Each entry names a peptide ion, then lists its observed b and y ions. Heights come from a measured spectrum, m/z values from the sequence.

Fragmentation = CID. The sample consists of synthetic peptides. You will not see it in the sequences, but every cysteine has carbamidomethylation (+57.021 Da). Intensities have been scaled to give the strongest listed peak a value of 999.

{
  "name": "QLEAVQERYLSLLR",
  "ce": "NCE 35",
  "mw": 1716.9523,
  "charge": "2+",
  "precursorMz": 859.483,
  "data": {"401.287": [21, "y3"], "460.787": [64, "y7++"], "488.319": [64, "y4"], "601.403": [64, "y5"], "638.872": [21, "y10++"], "674.391": [999, "y11++"], "738.912": [64, "y12++"], "764.466": [191, "y6"], "795.454": [42, "y13++"], "798.399": [21, "b7"], "920.568": [170, "y7"], "954.500": [42, "b8"], "1117.564": [64, "b9"], "1230.648": [42, "b10"], "1317.680": [21, "b11"], "1430.764": [42, "b12"], "1543.848": [170, "b13"]}
}

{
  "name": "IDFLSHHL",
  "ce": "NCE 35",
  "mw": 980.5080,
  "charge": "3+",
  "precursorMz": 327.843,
  "data": {"229.118": [100, "b2"], "247.130": [10, "y4++"], "303.672": [10, "y5++"], "376.187": [20, "b3"], "377.206": [340, "y6++"], "406.220": [20, "y3"], "425.714": [80, "b7++"], "434.719": [999, "y7++"], "493.252": [70, "y4"], "606.336": [40, "y5"]}
}

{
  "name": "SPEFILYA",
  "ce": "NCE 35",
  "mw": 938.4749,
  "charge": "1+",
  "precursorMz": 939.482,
  "data": {"314.135": [20, "b3"], "461.203": [100, "b4"], "574.287": [400, "b5"], "626.355": [20, "y5"], "687.371": [859, "b6"], "850.435": [999, "b7"]}
}

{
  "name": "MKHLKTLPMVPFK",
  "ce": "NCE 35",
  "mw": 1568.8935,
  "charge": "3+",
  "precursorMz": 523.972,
  "data": {"199.104": [10, "b3++"], "245.655": [20, "y4++"], "260.143": [130, "b2"], "319.694": [80, "b5++"], "359.701": [360, "y6++"], "370.218": [20, "b6++"], "391.234": [110, "y3"], "397.202": [20, "b3"], "416.243": [40, "y7++"], "426.760": [480, "b7++"], "466.767": [20, "y8++"], "475.286": [50, "b8++"], "490.302": [50, "y4"], "510.286": [80, "b4"], "540.806": [20, "b9++"], "587.357": [40, "y10++"], "590.341": [80, "b10++"], "621.343": [60, "y5"], "638.381": [80, "b5"], "655.886": [999, "y11++"], "712.401": [80, "b12++"], "718.396": [539, "y6"], "719.934": [290, "y12++"], "739.428": [10, "b6"], "831.480": [40, "y7"], "852.512": [130, "b7"], "932.527": [40, "y8"], "1060.622": [30, "y9"]}
}

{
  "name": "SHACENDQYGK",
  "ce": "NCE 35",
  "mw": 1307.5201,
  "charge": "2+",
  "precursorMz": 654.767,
  "data": {"204.134": [40, "y2"], "225.098": [350, "b2"], "296.135": [150, "b3"], "367.198": [90, "y3"], "456.166": [50, "b4"], "495.256": [130, "y4"], "542.722": [10, "y9++"], "581.715": [10, "b10++"], "585.209": [70, "b5"], "610.283": [60, "y5"], "611.251": [280, "y10++"], "699.252": [30, "b6"], "724.326": [120, "y6"], "814.278": [230, "b7"], "853.369": [130, "y7"], "942.337": [130, "b8"], "1013.399": [400, "y8"], "1084.436": [999, "y9"], "1105.400": [140, "b9"], "1162.422": [50, "b10"]}
}

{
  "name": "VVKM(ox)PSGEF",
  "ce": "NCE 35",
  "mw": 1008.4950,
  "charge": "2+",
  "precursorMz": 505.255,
  "data": {"166.086": [40, "y1"], "199.144": [210, "b2"], "327.239": [30, "b3"], "352.150": [10, "y3"], "422.715": [140, "b8++"], "455.721": [50, "y8++"], "474.274": [90, "b4"], "536.235": [100, "y5"], "658.359": [30, "b6"], "683.271": [100, "y6"], "715.381": [10, "b7"], "811.365": [999, "y7"], "844.423": [90, "b8"], "910.434": [40, "y8"]}
}

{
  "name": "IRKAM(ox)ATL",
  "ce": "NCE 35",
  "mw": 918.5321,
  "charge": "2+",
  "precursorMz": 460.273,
  "data": {"233.150": [100, "y2"], "270.192": [80, "b2"], "304.187": [30, "y3"], "308.684": [20, "b5++"], "344.202": [120, "b6++"], "394.726": [789, "b7++"], "398.287": [50, "b3"], "403.731": [519, "y7++"], "451.222": [999, "y4"], "469.325": [50, "b4"], "616.360": [120, "b5"], "650.354": [70, "y6"], "687.397": [130, "b6"], "788.445": [30, "b7"], "806.455": [30, "y7"]}
}

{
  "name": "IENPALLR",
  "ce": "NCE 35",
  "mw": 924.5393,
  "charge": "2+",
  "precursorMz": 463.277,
  "data": {"175.119": [20, "y1"], "243.134": [569, "b2"], "285.192": [20, "y5++"], "288.203": [60, "y2"], "342.214": [230, "y6++"], "357.177": [250, "b3"], "401.287": [50, "y3"], "406.735": [20, "y7++"], "454.230": [80, "b4"], "472.324": [30, "y4"], "525.267": [20, "b5"], "569.377": [569, "y5"], "638.351": [30, "b6"], "683.420": [999, "y6"], "751.435": [20, "b7"], "812.462": [80, "y7"]}
}

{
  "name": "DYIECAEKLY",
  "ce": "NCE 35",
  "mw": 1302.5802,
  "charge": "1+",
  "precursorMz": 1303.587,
  "data": {"423.260": [20, "y3"], "521.224": [10, "b4"], "552.303": [20, "y4"], "623.340": [10, "y5"], "681.255": [30, "b5"], "752.292": [90, "b6"], "783.371": [50, "y6"], "881.335": [210, "b7"], "912.413": [30, "y7"], "1009.430": [90, "b8"], "1025.497": [20, "y8"], "1122.514": [999, "b9"], "1188.561": [110, "y9"]}
}

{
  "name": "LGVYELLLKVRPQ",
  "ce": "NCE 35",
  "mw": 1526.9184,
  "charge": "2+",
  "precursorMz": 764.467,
  "data": {"244.129": [80, "y2"], "270.181": [30, "b3"], "400.230": [380, "y3"], "433.245": [20, "b4"], "483.827": [60, "y8++"], "499.299": [589, "y4"], "548.348": [50, "y9++"], "562.287": [170, "b5"], "564.855": [20, "b10++"], "627.394": [769, "y5"], "629.880": [470, "y10++"], "642.906": [999, "b11++"], "675.371": [250, "b6"], "679.414": [170, "y11++"], "691.432": [300, "b12++"], "707.924": [130, "y12++"], "740.478": [679, "y6"], "788.455": [330, "b7"], "853.562": [430, "y7"], "901.539": [270, "b8"], "966.646": [340, "y8"], "1029.634": [90, "b9"], "1095.688": [180, "y9"], "1128.703": [410, "b10"], "1258.752": [70, "y10"], "1284.804": [320, "b11"], "1381.857": [40, "b12"]}
}

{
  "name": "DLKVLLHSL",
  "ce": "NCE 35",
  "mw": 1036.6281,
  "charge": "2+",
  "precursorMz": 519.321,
  "data": {"219.134": [107, "y2"], "229.118": [40, "b2"], "341.729": [27, "b6++"], "356.193": [200, "y3"], "357.213": [93, "b3"], "405.266": [506, "y7++"], "410.258": [373, "b7++"], "453.774": [413, "b8++"], "456.282": [226, "b4"], "461.808": [999, "y8++"], "469.277": [160, "y4"], "569.366": [160, "b5"], "582.361": [293, "y5"], "681.429": [480, "y6"], "682.450": [413, "b6"], "809.524": [133, "y7"], "819.509": [186, "b7"]}
}

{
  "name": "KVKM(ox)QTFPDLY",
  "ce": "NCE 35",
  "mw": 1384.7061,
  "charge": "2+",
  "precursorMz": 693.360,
  "data": {"228.171": [20, "b2"], "295.165": [110, "y2"], "356.266": [30, "b3"], "440.241": [40, "b7++"], "488.768": [110, "b8++"], "503.301": [20, "b4"], "507.245": [599, "y4"], "546.281": [799, "b9++"], "579.779": [120, "y9++"], "602.823": [999, "b10++"], "631.360": [50, "b5"], "654.313": [160, "y5"], "732.407": [100, "b6"], "755.361": [20, "y6"], "879.476": [889, "b7"], "883.420": [10, "y7"], "976.528": [30, "b8"], "1030.455": [30, "y8"], "1091.555": [120, "b9"], "1158.550": [70, "y9"], "1204.639": [10, "b10"], "1257.618": [50, "y10"]}
}